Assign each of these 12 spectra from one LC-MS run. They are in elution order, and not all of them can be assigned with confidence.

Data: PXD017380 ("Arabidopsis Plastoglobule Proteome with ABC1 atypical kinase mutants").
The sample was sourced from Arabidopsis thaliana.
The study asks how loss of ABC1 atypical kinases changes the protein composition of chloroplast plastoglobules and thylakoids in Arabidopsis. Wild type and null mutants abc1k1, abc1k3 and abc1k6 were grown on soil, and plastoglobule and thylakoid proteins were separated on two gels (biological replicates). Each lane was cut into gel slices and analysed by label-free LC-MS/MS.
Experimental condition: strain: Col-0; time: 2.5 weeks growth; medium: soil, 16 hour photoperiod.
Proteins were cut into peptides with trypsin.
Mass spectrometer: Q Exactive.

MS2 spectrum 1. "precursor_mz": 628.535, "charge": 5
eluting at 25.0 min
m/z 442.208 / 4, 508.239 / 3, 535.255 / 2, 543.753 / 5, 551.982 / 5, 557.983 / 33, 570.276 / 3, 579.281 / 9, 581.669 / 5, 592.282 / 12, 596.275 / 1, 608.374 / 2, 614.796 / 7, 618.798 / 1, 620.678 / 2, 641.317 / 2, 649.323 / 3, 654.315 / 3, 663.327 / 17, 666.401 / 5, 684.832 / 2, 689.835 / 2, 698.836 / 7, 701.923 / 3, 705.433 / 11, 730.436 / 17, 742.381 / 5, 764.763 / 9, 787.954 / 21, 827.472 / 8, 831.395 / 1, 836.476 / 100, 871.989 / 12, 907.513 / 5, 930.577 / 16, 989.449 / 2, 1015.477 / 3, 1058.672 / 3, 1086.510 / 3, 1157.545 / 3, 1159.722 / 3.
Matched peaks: 508.239 (b11²⁺), 557.983 (y17³⁺), 581.669 (y18³⁺), 592.282 (b13²⁺), 608.374 (y6), 618.798 (b14-H2O²⁺), 654.315 (b15-H2O²⁺), 663.327 (b15²⁺), 666.401 (y13²⁺), 689.835 (b16-H2O²⁺), 698.836 (b16²⁺), 701.923 (y14²⁺), 705.433 (y7), 730.436 (y15²⁺), 787.954 (y16²⁺), 827.472 (y17-H2O²⁺), 831.395 (b19-H2O²⁺), 836.476 (y17²⁺), 871.989 (y18²⁺), 907.513 (y19²⁺), 930.577 (y9), 1015.477 (b11), 1058.672 (y10), 1159.722 (y11)
Interpretation: PAPASSSSKDSPAAAAAPDGATATKPKPPPIGPK 0.90
Termini: one end was not made by the enzyme

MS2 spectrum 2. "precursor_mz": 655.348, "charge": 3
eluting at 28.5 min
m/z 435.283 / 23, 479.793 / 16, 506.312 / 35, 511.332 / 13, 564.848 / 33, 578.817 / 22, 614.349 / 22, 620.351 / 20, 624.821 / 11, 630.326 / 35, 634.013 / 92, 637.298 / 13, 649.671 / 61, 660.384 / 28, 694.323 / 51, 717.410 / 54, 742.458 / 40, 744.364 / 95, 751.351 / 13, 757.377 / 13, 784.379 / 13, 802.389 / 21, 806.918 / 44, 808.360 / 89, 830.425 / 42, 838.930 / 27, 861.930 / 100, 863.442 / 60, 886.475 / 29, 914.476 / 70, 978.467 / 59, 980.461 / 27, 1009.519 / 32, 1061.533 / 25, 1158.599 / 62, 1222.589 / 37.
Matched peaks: 614.349 (b5), 634.013 (precursor-CH4SO³⁺), 637.298 (y5), 649.671 (precursor-NH3³⁺), 694.323 (y6), 742.458 (b6), 744.364 (y7-CH4SO), 808.360 (y7), 838.930 (b15²⁺), 861.930 (y15²⁺), 914.476 (y9-CH4SO), 978.467 (y9), 1061.533 (y10-CH4SO), 1158.599 (y11-CH4SO), 1222.589 (y11)
Interpretation: KIK(fo)TDKPFGINGSM(ox)DLR 0.50; KIKT(fo)DKPFGINGSM(ox)DLR 0.20; KIKTDK(fo)PFGINGSM(ox)DLR 0.10; (fo)-KIKTDKPFGINGSM(ox)DLR 0.05; anything else 0.15
Too few site-determining ions to place the modification firmly.

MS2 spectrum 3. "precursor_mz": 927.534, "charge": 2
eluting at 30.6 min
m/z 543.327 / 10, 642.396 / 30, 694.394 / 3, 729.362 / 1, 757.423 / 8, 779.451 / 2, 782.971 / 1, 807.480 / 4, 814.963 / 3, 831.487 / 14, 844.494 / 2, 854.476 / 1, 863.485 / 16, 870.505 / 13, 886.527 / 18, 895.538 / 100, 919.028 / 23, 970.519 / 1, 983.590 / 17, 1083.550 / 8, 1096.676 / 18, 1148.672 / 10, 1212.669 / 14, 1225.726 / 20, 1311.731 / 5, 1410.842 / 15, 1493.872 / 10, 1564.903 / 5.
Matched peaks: 543.327 (y5), 642.396 (y6), 694.394 (b6-CH4SO), 757.423 (y7), 779.451 (y13²⁺), 807.480 (b7-CH4SO), 814.963 (y14²⁺), 831.487 (y15-CH4SO²⁺), 854.476 (y15-H2O²⁺), 863.485 (y15²⁺), 870.505 (y8), 895.538 (precursor-CH4SO²⁺), 919.028 (precursor-NH3²⁺), 983.590 (y9), 1096.676 (y10), 1148.672 (b10-CH4SO), 1212.669 (b10), 1225.726 (y11), 1311.731 (b11), 1410.842 (y12), 1493.872 (y13-CH4SO), 1564.903 (y14-CH4SO)
Interpretation: KPAM(ox)K(cam)EIIIDVPLASR 0.75; anything else 0.25

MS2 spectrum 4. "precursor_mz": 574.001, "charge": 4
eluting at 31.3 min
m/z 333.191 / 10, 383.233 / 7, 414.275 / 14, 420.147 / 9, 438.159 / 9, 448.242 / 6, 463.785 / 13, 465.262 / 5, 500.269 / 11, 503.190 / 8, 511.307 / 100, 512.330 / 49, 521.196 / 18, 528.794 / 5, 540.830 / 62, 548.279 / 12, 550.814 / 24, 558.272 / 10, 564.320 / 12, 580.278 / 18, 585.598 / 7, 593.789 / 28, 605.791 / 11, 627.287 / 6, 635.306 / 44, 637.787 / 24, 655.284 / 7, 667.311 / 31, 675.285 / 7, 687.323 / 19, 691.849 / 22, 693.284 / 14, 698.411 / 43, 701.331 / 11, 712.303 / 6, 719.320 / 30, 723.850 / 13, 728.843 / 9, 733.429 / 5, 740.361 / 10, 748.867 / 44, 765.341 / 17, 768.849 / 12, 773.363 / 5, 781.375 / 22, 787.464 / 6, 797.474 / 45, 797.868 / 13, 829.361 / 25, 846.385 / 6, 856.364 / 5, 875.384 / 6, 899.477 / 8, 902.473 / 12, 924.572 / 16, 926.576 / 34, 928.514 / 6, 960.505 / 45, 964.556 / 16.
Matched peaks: 333.191 (y2), 580.278 (y8²⁺), 585.598 (y13³⁺), 637.787 (y9²⁺), 675.285 (b7-H2O), 693.284 (b7), 719.320 (y10²⁺), 765.341 (y5-H2O), 829.361 (y12²⁺), 856.364 (b8)
Interpretation: EHGNTPGYYDGRYWTM(diox)WK 0.20; EHGNTPGYYDGRYW(diox)TMWK 0.15; anything else 0.65
Too few site-determining ions to place the modification firmly.

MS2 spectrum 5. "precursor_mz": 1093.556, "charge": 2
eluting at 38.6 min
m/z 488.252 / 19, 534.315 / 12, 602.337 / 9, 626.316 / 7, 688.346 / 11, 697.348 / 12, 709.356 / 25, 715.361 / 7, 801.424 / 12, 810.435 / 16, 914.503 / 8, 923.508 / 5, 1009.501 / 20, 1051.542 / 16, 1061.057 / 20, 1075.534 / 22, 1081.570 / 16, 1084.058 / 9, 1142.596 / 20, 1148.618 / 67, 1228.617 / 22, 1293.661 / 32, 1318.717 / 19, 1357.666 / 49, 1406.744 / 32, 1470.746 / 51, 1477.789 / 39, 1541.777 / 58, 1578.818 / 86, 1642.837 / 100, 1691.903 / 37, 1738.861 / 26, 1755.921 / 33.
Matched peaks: 534.315 (y4), 626.316 (b7-H2O), 697.348 (b8-H2O), 715.361 (b8), 810.435 (y6), 923.508 (y7), 1061.057 (precursor-CH4SO²⁺), 1081.570 (y9), 1084.058 (precursor-H2O²⁺), 1228.617 (y10), 1293.661 (y11-CH4SO), 1357.666 (y11), 1406.744 (y12-CH4SO), 1470.746 (y12), 1477.789 (y13-CH4SO), 1541.777 (y13), 1642.837 (y14), 1738.861 (y15-NH3), 1755.921 (y15)
Interpretation: GAETALTALEM(ox)ASLFEHHLK as its M+1 isotope 0.99

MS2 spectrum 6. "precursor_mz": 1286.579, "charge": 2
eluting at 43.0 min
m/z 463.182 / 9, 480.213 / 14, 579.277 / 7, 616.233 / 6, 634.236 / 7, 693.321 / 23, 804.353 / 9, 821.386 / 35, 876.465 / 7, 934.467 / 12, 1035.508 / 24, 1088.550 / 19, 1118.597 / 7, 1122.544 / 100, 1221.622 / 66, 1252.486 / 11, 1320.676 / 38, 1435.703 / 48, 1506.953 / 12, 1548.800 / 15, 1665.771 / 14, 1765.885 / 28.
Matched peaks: 463.182 (y3-NH3), 480.213 (y3), 579.277 (y4), 634.236 (b7), 693.321 (y5), 804.353 (y6-NH3), 821.386 (y6), 934.467 (y7), 1035.508 (y8), 1122.544 (y9), 1221.622 (y10), 1252.486 (b13), 1320.676 (y11), 1435.703 (y12), 1548.800 (y13)
Interpretation: ASGESSDSSTDLDVVSTIQNVW(diox)DK 0.85; anything else 0.15

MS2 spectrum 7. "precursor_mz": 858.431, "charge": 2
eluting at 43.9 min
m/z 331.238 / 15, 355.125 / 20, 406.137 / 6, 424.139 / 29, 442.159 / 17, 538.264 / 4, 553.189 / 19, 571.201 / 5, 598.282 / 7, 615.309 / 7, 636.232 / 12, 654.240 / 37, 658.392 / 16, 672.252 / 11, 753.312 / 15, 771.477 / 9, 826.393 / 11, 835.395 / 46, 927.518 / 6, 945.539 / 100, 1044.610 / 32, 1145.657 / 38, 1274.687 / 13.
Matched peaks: 331.238 (y3), 355.125 (b2), 442.159 (b3), 553.189 (b4-H2O), 571.201 (b4), 654.240 (b5-H2O), 658.392 (y6), 672.252 (b5), 753.312 (b6-H2O), 771.477 (y7), 927.518 (y9-H2O), 945.539 (y9), 1044.610 (y10), 1145.657 (y11), 1274.687 (y12)
Interpretation: (fo)-YYSETVSSLNNVLAK 0.85; anything else 0.15

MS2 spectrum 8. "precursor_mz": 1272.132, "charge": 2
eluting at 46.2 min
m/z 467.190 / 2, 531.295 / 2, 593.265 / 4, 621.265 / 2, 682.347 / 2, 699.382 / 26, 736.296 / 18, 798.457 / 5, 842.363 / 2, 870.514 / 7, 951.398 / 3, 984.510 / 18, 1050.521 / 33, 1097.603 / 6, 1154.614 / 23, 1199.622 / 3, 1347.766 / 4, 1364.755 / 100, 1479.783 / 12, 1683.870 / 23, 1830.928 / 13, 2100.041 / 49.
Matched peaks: 467.190 (internal DFGF), 531.295 (y4), 621.265 (internal PGDFGF), 682.347 (y6-NH3), 699.382 (y6), 798.457 (y7), 842.363 (b9-H2O), 984.510 (y9), 1050.521 (y20²⁺), 1097.603 (y10), 1154.614 (y11), 1364.755 (y13), 1479.783 (y14), 1683.870 (y16), 1830.928 (y17), 2100.041 (y20)
Interpretation: LDGSAPGDFGFDPLGLGEVPANLER 0.90
From protein: Chlorophyll a-b binding protein 6, chloroplastic (LHCA1, Q01667)
Termini: one end was not made by the enzyme

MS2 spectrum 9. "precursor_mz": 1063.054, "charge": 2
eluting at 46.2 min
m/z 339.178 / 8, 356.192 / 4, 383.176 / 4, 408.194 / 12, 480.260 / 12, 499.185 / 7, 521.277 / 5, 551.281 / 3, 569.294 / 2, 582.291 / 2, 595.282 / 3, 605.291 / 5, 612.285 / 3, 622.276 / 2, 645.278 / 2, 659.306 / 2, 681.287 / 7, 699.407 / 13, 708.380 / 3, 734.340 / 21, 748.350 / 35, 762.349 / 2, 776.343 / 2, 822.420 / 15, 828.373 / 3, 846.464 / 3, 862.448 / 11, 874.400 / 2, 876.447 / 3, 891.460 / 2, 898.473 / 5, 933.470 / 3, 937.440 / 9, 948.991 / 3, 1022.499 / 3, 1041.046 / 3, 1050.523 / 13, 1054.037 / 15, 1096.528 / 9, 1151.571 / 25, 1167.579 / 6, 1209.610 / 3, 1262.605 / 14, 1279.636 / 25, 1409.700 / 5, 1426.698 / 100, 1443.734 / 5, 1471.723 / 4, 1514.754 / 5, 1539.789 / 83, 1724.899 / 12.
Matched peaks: 480.260 (y4), 569.294 (b5-NH3), 595.282 (y5), 699.407 (b6), 708.380 (y6), 822.420 (y7), 846.464 (b7), 898.473 (y15²⁺), 937.440 (y8), 948.991 (y16²⁺), 1050.523 (y9), 1054.037 (precursor-H2O²⁺), 1151.571 (y10), 1262.605 (y11-NH3), 1279.636 (y11), 1426.698 (y12), 1539.789 (y13), 1724.899 (y14)
Interpretation: DLTAK(cam)LFQTIDNLDYAAR 0.75; anything else 0.25

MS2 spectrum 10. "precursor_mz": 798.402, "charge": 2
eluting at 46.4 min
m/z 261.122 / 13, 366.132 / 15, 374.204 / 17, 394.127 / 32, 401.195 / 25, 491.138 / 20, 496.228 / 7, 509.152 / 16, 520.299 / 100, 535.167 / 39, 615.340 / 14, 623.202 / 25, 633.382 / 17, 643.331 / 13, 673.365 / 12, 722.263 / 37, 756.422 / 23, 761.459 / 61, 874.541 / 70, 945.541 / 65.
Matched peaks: 261.122 (internal PY), 366.132 (a3), 394.127 (b3), 491.138 (b4-H2O), 509.152 (b4), 623.202 (b5), 722.263 (b6), 761.459 (y7), 874.541 (y8)
Interpretation: (fo)-SDYDNVIGALPYLK 0.35; anything else 0.65

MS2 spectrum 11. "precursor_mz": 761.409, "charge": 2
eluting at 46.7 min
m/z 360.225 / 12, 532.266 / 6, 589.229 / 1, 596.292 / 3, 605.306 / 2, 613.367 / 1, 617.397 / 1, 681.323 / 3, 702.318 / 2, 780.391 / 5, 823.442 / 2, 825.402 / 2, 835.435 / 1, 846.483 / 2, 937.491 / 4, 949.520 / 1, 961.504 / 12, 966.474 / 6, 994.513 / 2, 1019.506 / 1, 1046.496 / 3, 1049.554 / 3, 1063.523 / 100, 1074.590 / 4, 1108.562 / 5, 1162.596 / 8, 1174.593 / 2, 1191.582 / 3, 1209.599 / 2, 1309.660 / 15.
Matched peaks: 532.266 (y8²⁺), 681.323 (y5), 780.391 (y6), 966.474 (y7), 1046.496 (y8-NH3), 1063.523 (y8), 1162.596 (y9), 1309.660 (y10)
Interpretation: VLFVPWVE(me)TDFR 0.50; VLFVPWVETD(me)FR 0.30; anything else 0.20
Too few site-determining ions to place the modification firmly.

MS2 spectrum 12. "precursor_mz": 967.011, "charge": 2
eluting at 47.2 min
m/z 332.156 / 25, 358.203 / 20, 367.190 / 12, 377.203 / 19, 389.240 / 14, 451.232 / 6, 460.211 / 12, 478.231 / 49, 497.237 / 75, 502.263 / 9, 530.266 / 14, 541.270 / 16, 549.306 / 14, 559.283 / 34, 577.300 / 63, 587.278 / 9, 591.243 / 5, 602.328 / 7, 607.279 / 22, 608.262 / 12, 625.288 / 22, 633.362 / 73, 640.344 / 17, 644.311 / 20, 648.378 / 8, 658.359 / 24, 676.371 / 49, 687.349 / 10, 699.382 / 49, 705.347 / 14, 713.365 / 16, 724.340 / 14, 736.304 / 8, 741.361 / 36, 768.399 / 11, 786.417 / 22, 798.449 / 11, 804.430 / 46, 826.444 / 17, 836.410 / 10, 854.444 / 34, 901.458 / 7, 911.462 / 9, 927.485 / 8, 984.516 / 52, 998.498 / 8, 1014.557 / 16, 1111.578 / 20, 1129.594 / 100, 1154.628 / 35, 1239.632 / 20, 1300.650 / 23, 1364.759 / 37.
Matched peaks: 332.156 (b3-H2O), 389.240 (y4), 478.231 (b4), 497.237 (internal PINGD), 549.306 (a5), 559.283 (b5-H2O), 577.300 (b5), 633.362 (y6), 648.378 (a6), 658.359 (b6-H2O), 676.371 (b6), 786.417 (b7-H2O), 804.430 (b7), 1014.557 (b9), 1111.578 (b10-NH3), 1129.594 (y11), 1239.632 (y12-H2O), 1300.650 (b12)
Interpretation: TTFQVVQPINGDPFIGSL 0.90
From protein: Photosystem I reaction center subunit XI, chloroplastic (PSAL, Q9SUI4)
Termini: one end was not made by the enzyme